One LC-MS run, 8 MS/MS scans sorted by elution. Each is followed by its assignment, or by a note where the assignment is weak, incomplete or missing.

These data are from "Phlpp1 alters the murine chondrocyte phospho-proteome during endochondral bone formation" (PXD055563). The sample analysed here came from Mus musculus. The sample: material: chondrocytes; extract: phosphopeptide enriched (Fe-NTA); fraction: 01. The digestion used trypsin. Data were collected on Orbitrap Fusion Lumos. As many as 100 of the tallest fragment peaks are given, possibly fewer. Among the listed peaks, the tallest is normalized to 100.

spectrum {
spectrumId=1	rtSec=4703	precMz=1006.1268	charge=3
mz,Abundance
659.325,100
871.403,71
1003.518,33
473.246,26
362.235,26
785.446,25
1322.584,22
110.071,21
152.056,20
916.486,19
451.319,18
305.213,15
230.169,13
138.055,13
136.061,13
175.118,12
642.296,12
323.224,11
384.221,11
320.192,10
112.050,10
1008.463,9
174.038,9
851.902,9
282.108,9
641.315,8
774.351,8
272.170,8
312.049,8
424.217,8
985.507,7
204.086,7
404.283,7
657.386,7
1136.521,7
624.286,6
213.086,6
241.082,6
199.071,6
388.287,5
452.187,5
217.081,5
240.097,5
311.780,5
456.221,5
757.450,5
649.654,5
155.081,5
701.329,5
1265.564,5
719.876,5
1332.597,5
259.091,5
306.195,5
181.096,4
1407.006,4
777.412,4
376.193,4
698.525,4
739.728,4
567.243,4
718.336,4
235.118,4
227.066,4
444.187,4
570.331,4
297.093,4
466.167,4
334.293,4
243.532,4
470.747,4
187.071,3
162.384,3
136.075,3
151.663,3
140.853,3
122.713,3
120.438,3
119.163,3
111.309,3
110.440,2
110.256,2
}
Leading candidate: (+304.21)-GPPTQMSPDS(+79.97)PTLGEGAHPDWPGGSR at M+1 0.90; alternatively (+304.21)-GPPTQMSPDSPT(+79.97)LGEGAHPDWPGGSR at M+1 0.10
Modified residues: a TMTpro tag on the N-terminus and phosphorylation on S10; Theoretical neutral mass: 3014.3554 Da; Bonds covered: 16 of 25; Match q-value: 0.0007; Organism: Mus musculus
Peak assignments, taking the likeliest candidate:
- 110.071: imm H
- 155.081: int. PG
- 175.118: y1
- 187.071: int. GE
- 213.086: int. PD
- 235.118: int. HP
- 305.213: whole tag
- 362.235: b1
- 376.193: y4
- 424.217: int. PPTQ
- 444.187: int. QMSP
- 456.221: y5-NH3
- 473.246: y5
- 624.286: y12-H2O^2
- 641.315: y6-H2O
- 642.296: y6-NH3
- 657.386: b4
- 659.325: y6
- 718.336: y14^2
- 757.450: a5
- 774.351: y7
- 785.446: b5
- 851.902: y17-H3PO4^2
- 871.403: y8
- 916.486: b6
- 985.507: b7-H2O
- 1003.518: b7
- 1008.463: y9
- 1136.521: y11
- 1265.564: y12
- 1322.584: y13

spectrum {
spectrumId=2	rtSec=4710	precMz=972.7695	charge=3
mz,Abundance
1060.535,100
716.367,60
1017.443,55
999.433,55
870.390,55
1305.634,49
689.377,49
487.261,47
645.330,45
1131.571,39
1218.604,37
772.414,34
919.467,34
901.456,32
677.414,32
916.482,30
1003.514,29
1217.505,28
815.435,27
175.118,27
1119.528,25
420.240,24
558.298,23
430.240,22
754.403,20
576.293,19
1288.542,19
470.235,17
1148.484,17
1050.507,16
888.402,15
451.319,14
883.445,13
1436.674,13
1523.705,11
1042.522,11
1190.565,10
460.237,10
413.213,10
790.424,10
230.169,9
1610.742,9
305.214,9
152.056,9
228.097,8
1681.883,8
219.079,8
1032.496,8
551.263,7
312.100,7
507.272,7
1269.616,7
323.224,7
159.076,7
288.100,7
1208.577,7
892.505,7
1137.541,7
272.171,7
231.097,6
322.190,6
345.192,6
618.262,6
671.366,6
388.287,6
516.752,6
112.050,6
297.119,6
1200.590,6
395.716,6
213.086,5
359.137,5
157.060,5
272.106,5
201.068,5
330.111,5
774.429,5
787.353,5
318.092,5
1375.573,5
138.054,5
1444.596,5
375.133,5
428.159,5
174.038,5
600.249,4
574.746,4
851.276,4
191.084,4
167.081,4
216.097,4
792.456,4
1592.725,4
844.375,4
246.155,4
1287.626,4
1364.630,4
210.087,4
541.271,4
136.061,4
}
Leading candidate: (+304.21)-DSS(+79.97)LTEMSASSMSSAGSTVASAGPSAR 0.95
Modified residues: a TMTpro tag on the N-terminus and phosphorylation on S3; Theoretical neutral mass: 2915.2850 Da; Bonds covered: 23 of 26; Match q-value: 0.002; Organism: Mus musculus
Peak assignments:
- 159.076: int. SA
- 175.118: y1
- 191.084: int. MS-CO
- 201.068: int. MS-H2O
- 213.086: int. TE-H2O
- 216.097: int. SAG
- 219.079: int. MS
- 231.097: int. TE
- 246.155: y2
- 305.214: whole tag
- 413.213: y4-NH3
- 420.240: b1
- 430.240: y4
- 470.235: y5-NH3
- 487.261: y5
- 507.272: b2
- 541.271: y6-NH3
- 558.298: y6
- 576.293: b3-H3PO4
- 645.330: y7
- 689.377: b4-H3PO4
- 716.367: y8
- 787.353: b4
- 790.424: b5-H3PO4
- 815.435: y9
- 870.390: b5-H2O
- 888.402: b5
- 916.482: y10
- 919.467: b6-H3PO4
- 999.433: b6-H2O
- 1003.514: y11
- 1017.443: b6
- 1042.522: y12-H2O
- 1050.507: b7-H3PO4
- 1060.535: y12
- 1131.571: y13
- 1137.541: b8-H3PO4
- 1148.484: b7
- 1200.590: y14-H2O
- 1208.577: b9-H3PO4
- 1217.505: b8-H2O
- 1218.604: y14
- 1287.626: y15-H2O
- 1288.542: b9-H2O
- 1305.634: y15
- 1375.573: b10-H2O
- 1436.674: y16
- 1523.705: y17
- 1592.725: y18-H2O
- 1610.742: y18

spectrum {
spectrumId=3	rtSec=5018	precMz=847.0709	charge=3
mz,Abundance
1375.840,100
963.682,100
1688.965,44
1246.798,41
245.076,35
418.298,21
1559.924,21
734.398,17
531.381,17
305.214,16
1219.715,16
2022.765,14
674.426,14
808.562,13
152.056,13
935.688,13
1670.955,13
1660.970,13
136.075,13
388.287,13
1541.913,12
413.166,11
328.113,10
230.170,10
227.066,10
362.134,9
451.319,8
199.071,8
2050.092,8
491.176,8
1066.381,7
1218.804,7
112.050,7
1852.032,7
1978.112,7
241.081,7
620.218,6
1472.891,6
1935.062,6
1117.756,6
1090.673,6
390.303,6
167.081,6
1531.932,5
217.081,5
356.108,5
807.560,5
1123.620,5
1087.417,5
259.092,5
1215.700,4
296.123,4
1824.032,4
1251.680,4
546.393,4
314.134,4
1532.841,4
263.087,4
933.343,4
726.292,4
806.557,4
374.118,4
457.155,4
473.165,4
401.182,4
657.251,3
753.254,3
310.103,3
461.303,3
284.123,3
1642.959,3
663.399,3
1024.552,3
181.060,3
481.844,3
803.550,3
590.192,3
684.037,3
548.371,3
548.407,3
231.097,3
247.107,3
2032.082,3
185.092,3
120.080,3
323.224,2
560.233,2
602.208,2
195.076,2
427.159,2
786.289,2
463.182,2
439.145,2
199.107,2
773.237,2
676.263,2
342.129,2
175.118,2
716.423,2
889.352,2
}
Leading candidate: (+304.21)-LLK(+304.21)PGEEPSEYT(+79.97)DEED 0.98
Modified residues: a TMTpro tag on the N-terminus, a TMTpro tag on K3 and phosphorylation on T12; Theoretical neutral mass: 2538.1912 Da; Bonds covered: 11 of 15; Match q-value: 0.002; Organism: Mus musculus
Peak assignments:
- 136.075: imm Y
- 167.081: int. PS-H2O
- 185.092: int. PS
- 199.071: int. SE-H2O
- 217.081: int. SE
- 231.097: int. EE-CO
- 241.081: int. EE-H2O
- 245.076: y2-H2O
- 259.092: int. EE
- 263.087: y2
- 284.123: int. PGE
- 296.123: int. EPS-H2O
- 305.214: whole tag
- 314.134: int. EPS
- 374.118: y3-H2O
- 390.303: a1
- 413.166: int. PGEE
- 418.298: b1
- 531.381: b2
- 546.393: int. LK(+304.21)
- 590.192: y5-H3PO4
- 716.423: int. K(+304.21)PGE
- 753.254: y6-H3PO4
- 773.237: int. PSEYT(+79.97)D
- 935.688: a3
- 963.682: b3
- 1066.381: y9-H3PO4
- 1117.756: b5
- 1218.804: a6
- 1246.798: b6
- 1375.840: b7
- 1472.891: b8
- 1531.932: a9
- 1541.913: b9-H2O
- 1559.924: b9
- 1660.970: a10
- 1670.955: b10-H2O
- 1688.965: b10
- 1824.032: a11
- 1852.032: b11
- 1935.062: b12-H3PO4
- 2050.092: b13-H3PO4

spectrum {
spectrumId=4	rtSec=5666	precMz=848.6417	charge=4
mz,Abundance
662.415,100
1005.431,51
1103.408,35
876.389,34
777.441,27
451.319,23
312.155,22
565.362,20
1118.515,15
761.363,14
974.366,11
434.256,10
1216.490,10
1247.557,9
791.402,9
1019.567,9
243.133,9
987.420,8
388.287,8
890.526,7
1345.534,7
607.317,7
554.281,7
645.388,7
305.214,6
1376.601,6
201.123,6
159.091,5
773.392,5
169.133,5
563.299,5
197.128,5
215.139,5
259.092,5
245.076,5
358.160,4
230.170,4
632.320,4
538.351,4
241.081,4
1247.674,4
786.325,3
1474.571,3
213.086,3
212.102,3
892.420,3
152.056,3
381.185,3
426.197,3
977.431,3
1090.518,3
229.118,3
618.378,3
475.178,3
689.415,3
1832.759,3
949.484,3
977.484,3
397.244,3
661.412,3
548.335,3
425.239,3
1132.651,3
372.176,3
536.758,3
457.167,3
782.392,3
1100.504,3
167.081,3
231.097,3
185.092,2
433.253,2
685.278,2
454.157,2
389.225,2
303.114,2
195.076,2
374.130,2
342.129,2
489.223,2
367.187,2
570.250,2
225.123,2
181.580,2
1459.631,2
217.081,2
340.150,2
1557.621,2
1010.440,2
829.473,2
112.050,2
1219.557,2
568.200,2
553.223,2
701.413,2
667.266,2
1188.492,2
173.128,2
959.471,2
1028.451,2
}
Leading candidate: (+304.21)-EES(+79.97)EDELEETN(+0.98)GSNPVDIEIDPNK(+304.21) 0.70; alternatively (+304.21)-EES(+79.97)EDELEETNGSN(+0.98)PVDIEIDPNK(+304.21) 0.20
Organism: Mus musculus
Peak assignments, taking the likeliest candidate:
- 169.133: int. PV-CO
- 185.092: int. DP-CO
- 197.128: int. PV
- 201.123: int. DI-CO
- 212.102: int. NP
- 213.086: int. DP
- 215.139: int. EL-CO
- 217.081: int. TN(+0.98)
- 225.123: int. EL-H2O
- 229.118: int. DI
- 231.097: int. ET
- 241.081: int. EE-H2O
- 243.133: int. EL
- 245.076: int. ED
- 259.092: int. EE
- 305.214: whole tag
- 312.155: int. PVD
- 340.150: int. DEL-H2O
- 358.160: int. DEL
- 372.176: int. ELE
- 374.130: int. N(+0.98)GSN
- 389.225: y4^2
- 425.239: int. PVDI
- 426.197: int. NPVD
- 434.256: b1
- 451.319: y1
- 548.335: y2-NH3
- 554.281: int. PVDIE
- 563.299: b2
- 565.362: y2
- 632.320: b3-H3PO4
- 645.388: y3-NH3
- 662.415: y3
- 761.363: b4-H3PO4
- 777.441: y4
- 876.389: b5-H3PO4
- 890.526: y5
- 974.366: b5
- 1005.431: b6-H3PO4
- 1019.567: y6
- 1103.408: b6
- 1118.515: b7-H3PO4
- 1132.651: y7
- 1188.492: a7
- 1216.490: b7
- 1247.557: b8-H3PO4
- 1247.674: y8
- 1345.534: b8
- 1376.601: b9-H3PO4
- 1474.571: b9
- 1557.621: b10-H2O

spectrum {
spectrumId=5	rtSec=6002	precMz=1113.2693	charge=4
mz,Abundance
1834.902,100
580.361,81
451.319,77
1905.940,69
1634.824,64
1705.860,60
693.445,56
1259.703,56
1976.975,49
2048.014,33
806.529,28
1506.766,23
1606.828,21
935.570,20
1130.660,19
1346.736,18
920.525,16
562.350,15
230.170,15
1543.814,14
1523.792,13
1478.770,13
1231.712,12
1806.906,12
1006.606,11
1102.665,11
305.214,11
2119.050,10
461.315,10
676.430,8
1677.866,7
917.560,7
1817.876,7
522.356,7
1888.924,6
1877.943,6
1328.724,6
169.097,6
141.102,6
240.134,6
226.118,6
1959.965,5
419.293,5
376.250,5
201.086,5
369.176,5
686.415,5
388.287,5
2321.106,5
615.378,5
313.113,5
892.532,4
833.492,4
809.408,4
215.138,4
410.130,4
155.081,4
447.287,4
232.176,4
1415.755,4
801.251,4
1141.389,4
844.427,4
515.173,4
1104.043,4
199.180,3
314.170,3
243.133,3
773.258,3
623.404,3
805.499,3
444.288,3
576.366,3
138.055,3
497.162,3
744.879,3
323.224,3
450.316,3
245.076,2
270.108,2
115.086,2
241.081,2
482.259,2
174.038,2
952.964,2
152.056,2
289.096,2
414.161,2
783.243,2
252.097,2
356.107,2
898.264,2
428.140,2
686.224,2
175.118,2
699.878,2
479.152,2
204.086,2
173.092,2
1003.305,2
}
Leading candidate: (+304.21)-RPQFSPIESC(+57.02)QAEAAAAS(+79.97)N(+0.98)GTGDEEDDGPAAELLEK(+304.21) 0.85
Modified residues: a TMTpro tag on the N-terminus, carbamidomethylation on C10, phosphorylation on S18, deamidation on N19 and a TMTpro tag on K36; Theoretical neutral mass: 4449.0452 Da; Bonds covered: 21 of 35; Organism: Mus musculus
Peak assignments:
- 141.102: int. PA-CO
- 155.081: int. GP
- 169.097: int. PA
- 173.092: int. AE-CO
- 201.086: int. AE
- 215.138: int. IE-CO
- 226.118: int. PQ
- 240.134: int. PAA
- 243.133: int. IE
- 245.076: int. DE
- 270.108: int. DGP
- 289.096: int. C(+57.02)Q
- 305.214: whole tag
- 314.170: int. AEL
- 369.176: int. PAAE
- 451.319: y1
- 461.315: b1
- 482.259: int. PAAEL
- 562.350: y2-H2O
- 580.361: y2
- 693.445: y3
- 744.879: b10-H2O^2
- 805.499: a4
- 806.529: y4
- 809.408: b11-NH3^2
- 833.492: b4
- 844.427: b12-H2O^2
- 892.532: a5
- 917.560: y5-H2O
- 920.525: b5
- 935.570: y5
- 1006.606: y6
- 1102.665: a7
- 1130.660: b7
- 1231.712: y9
- 1259.703: b8
- 1328.724: b9-H2O
- 1346.736: b9
- 1478.770: a10
- 1506.766: b10
- 1606.828: a11
- 1634.824: b11
- 1677.866: a12
- 1705.860: b12
- 1806.906: a13
- 1817.876: b13-NH3
- 1834.902: b13
- 1877.943: a14
- 1888.924: b14-NH3
- 1905.940: b14
- 1959.965: b15-NH3
- 1976.975: b15
- 2048.014: b16
- 2119.050: b17

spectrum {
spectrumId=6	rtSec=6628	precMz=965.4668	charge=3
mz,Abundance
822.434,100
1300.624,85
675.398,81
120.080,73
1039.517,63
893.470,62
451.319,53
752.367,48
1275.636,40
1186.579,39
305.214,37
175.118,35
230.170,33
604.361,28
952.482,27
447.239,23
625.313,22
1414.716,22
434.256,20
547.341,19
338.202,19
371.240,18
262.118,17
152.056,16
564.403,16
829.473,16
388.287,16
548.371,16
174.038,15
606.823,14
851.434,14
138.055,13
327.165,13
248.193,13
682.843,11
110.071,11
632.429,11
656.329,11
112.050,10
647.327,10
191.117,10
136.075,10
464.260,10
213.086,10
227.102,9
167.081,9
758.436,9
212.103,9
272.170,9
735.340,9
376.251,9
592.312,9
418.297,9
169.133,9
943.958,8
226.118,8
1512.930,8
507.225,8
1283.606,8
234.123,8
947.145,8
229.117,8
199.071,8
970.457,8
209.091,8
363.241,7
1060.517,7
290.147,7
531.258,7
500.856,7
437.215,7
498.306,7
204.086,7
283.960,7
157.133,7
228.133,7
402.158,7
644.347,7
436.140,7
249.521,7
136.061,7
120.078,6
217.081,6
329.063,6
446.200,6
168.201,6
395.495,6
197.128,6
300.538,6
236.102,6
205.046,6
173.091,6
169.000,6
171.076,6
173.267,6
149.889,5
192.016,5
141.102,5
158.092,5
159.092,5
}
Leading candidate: (+304.21)-ELGAM(+15.99)AFS(+79.97)TTAINFSTVNSSAAFR at M+1 0.60; alternatively (+304.21)-ELGAM(+15.99)AFST(+79.97)TAINFSTVNSSAAFR at M+1 0.25; alternatively (+304.21)-ELGAM(+15.99)AFSTT(+79.97)AINFSTVNSSAAFR at M+1 0.10
Peak assignments, taking the likeliest candidate:
- 120.080: imm F
- 158.092: y1-NH3
- 173.091: int. TA
- 175.118: y1
- 228.133: int. IN
- 234.123: int. NF-CO
- 262.118: int. NF
- 290.147: int. AAF
- 305.214: whole tag
- 434.256: b1
- 464.260: y4
- 547.341: b2
- 604.361: b3
- 675.398: b4
- 735.340: y7-NH3
- 752.367: y7
- 758.436: b5-CH4SO
- 822.434: b5
- 829.473: b6-CH4SO
- 851.434: y8
- 893.470: b6
- 952.482: y9
- 1039.517: y10
- 1186.579: y11
- 1283.606: y12-NH3
- 1300.624: y12

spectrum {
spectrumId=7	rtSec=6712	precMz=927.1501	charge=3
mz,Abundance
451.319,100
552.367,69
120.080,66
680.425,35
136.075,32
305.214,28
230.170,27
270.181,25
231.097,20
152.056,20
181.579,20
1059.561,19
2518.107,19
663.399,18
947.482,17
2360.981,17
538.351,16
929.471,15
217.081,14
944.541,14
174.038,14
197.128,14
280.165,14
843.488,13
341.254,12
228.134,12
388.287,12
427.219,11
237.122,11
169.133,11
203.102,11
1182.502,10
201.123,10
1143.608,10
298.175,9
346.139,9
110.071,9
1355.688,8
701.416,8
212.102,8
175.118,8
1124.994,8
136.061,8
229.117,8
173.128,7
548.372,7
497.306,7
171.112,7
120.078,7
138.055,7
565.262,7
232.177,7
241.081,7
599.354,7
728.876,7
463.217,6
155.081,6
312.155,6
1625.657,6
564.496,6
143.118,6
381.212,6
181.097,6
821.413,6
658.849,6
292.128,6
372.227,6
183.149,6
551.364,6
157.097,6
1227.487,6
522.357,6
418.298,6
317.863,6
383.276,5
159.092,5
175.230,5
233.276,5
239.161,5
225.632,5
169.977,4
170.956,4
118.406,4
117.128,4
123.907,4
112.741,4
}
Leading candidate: VGLVQFSDTPVTEFSLDTYQTK(+304.21) 0.99
Modified residues: a TMTpro tag on K22; Theoretical neutral mass: 2778.4288 Da; Bonds covered: 11 of 21; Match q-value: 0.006; Organism: Mus musculus
Peak assignments:
- 120.080: imm F
- 136.075: imm Y
- 143.118: int. GL-CO
- 157.097: b2
- 169.133: int. PV-CO
- 171.112: int. GL
- 173.128: int. VT-CO
- 197.128: int. PV
- 201.123: int. VT
- 203.102: int. TE-CO
- 217.081: int. DT
- 228.134: int. VQ
- 229.117: int. LD
- 231.097: int. TE
- 270.181: b3
- 280.165: int. TPV-H2O
- 292.128: int. YQ
- 298.175: int. TPV
- 305.214: whole tag
- 427.219: int. PVTE
- 451.319: y1
- 463.217: int. FSLD
- 497.306: b5
- 552.367: y2
- 663.399: y3-NH3
- 680.425: y3
- 843.488: y4
- 929.471: b9-H2O
- 944.541: y5
- 947.482: b9
- 1059.561: y6
- 1143.608: b11
- 1355.688: b13-H2O

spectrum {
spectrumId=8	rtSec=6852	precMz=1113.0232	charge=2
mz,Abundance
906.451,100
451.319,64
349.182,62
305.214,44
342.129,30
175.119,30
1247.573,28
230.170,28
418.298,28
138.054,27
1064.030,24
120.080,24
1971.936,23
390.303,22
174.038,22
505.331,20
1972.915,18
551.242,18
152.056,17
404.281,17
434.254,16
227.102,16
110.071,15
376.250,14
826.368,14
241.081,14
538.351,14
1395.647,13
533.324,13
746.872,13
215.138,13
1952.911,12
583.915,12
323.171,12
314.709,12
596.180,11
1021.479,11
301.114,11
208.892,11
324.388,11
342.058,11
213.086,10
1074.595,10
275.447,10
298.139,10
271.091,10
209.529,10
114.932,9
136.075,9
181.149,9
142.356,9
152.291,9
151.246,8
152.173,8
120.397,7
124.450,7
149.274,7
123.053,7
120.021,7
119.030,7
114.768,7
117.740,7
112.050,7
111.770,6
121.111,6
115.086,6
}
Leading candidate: (+304.21)-LSTGS(+79.97)FPEDLLESDSSR at M+1 0.55; alternatively (+304.21)-LST(+79.97)GSFPEDLLESDSSR at M+1 0.30
Organism: Mus musculus
Peak assignments, taking the likeliest candidate:
- 120.080: imm F
- 175.119: y1
- 305.214: whole tag
- 342.129: int. PED
- 349.182: y3
- 390.303: a1
- 418.298: b1
- 505.331: b2
- 551.242: y5
- 906.451: y8
- 1021.479: y9
- 1247.573: y11